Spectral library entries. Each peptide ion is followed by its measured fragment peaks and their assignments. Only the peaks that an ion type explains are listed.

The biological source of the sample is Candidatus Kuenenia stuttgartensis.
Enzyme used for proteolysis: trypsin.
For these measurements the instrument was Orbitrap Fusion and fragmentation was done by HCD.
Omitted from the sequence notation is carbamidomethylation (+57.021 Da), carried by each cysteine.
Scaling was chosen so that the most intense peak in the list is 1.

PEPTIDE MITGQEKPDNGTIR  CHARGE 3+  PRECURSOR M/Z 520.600
159.077[0.036](int(TG)) 175.120[0.069](y1+) 186.088[0.046](int(GQ)) 187.145[0.056](int(IT-CO)) 215.140[0.026](int(IT))
217.138[0.915](a2+) 240.136[0.134](int(EK-H2O)) 245.133[0.127](b2+) 258.110[0.046](int(QE)) 258.146[0.035](int(EK))
287.136[0.101](int(TGQ)) 315.131[0.032](int(GQE)) 346.181[0.022](b3+) 386.703[0.037](y7++) 416.180[0.110](int(TGQE))
446.274[0.037](y4+) 450.751[0.077](y8++) 515.273[0.026](y9++) 560.318[0.225](y5+) 570.297[0.059](y10-H2O++)
570.788[0.062](y10-NH3++) 579.302[0.024](y10++) 607.813[0.206](y11++) 649.332[0.055](y12-H2O++) 649.826[0.059](y12-NH3++)
658.337[0.724](y12++) 675.345[0.053](y6+) 705.874[0.026](y13-H2O++) 714.880[0.134](y13++) 755.370[0.023](y7-NH3+)
772.399[1.000](y7+) 900.495[0.162](y8+) 1029.537[0.124](y9+)
Estimated confidence: 99%

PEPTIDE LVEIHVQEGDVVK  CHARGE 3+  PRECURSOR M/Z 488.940
129.103[0.179](y1-H2O+) 130.087[0.200](y1-NH3+) 147.114[0.367](y1+) 185.166[1.000](a2+) 201.125[0.069](int(VE-CO))
209.141[0.093](int(HV-CO)) 213.161[0.185](b2+) 223.157[0.029](int(IH-CO)) 228.172[0.031](y2-H2O+) 229.120[0.139](int(VE))
237.136[0.163](int(HV)) 246.183[0.220](y2+) 251.152[0.116](int(IH)) 342.204[0.031](b3+) 345.252[0.146](y3+)
350.221[0.048](int(IHV)) 362.184[0.225](int(EIH-H2O)) 380.195[0.361](int(EIH)) 479.264[0.242](int(VEIH)) 505.770[0.729](y9++)
517.301[0.117](y5+) 562.312[0.195](y10++) 617.829[0.285](y11-H2O++) 626.834[0.240](y11++) 646.344[0.153](y6+)
676.368[0.261](y12++) 756.393[0.093](y7-H2O+) 757.376[0.214](y7-NH3+) 774.404[0.364](y7+) 873.473[0.593](y8+)
1010.532[0.217](y9+) 1120.569[0.041](b10+) 1123.617[0.036](y10+)
Estimated confidence: 99%

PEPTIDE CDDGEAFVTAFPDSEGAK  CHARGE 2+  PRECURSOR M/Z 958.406
133.044[0.107](a1+) 147.114[0.040](y1+) 258.110[0.049](int(GEA)) 275.173[0.088](y3+) 276.066[0.170](b2+)
302.100[0.058](int(DGE)) 373.137[0.066](int(DGEA)) 391.094[0.236](b3+) 404.216[0.053](y4+) 417.127[0.040](int(DDGE))
429.164[0.048](int(PDSE)) 448.115[0.099](b4+) 491.249[0.237](y5+) 549.164[0.049](a5+) 557.223[0.058](int(PDSEGA))
559.149[0.069](b5-H2O+) 577.159[0.153](b5+) 606.277[0.044](y6+) 630.186[0.090](b6-H2O+) 648.196[0.141](b6+)
685.319[0.057](y7-H2O+) 703.329[1.000](y7+) 777.254[0.050](b7-H2O+) 795.266[0.115](b7+) 832.389[0.038](y8-H2O+)
850.398[0.416](y8+) 894.334[0.039](b8+) 921.436[0.279](y9+) 1022.484[0.727](y10+) 1121.552[0.397](y11+)
1268.621[0.271](y12+) 1339.658[0.180](y13+) 1340.662[0.181](y13+ 13C)
Estimated confidence: 99%